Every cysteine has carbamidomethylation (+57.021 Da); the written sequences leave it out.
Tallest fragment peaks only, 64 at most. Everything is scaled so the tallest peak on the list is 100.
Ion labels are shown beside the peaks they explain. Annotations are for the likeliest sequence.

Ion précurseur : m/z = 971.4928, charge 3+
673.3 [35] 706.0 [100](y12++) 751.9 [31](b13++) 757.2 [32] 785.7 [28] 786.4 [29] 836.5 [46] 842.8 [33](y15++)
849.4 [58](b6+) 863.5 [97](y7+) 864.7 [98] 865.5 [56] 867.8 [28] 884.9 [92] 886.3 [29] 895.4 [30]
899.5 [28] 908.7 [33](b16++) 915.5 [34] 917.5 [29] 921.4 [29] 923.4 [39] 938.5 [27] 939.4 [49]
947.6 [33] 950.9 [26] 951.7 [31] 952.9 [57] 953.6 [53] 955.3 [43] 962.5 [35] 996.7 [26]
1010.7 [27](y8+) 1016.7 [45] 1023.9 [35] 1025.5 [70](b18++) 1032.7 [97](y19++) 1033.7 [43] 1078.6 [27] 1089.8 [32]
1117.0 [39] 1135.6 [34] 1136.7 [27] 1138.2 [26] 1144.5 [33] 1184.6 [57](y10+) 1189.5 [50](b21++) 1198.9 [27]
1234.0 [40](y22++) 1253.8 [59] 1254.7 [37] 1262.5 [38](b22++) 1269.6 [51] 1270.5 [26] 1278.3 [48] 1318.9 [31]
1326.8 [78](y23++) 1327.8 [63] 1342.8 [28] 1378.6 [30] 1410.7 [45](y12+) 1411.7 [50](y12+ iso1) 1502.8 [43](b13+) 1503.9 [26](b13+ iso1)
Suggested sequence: FIWVFRPGLIEGSPESSM(ox)PTEFLEK
Confidence in the match: firm
Chemical formula: C136H202N30O39S | Calculated monoisotopic mass: 2911.4466 Da | Error: +3.4 ppm | Backbone bonds with an ion: 11 of 24 | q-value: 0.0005 | Organism: Ceratopteris richardii | Precursor neutral mass: 2911.457 Da | Stretches of unproven order: F1-I2, V4-R6, P7-I10, E11-S13, P14-E15, P19-E21, L23-K25

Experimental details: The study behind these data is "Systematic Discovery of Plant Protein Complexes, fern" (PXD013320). The sample was obtained from Ceratopteris richardii. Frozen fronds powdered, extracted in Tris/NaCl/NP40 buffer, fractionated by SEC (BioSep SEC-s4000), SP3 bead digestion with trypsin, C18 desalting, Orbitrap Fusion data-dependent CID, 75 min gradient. Sample details: run type: fraction series; material: frond extract; extract: native extract, size exclusion chromatography. The protease used was trypsin. What were the spectra measured on? Orbitrap Fusion. Fragments were measured at unit resolution, so match them within 0.5 m/z.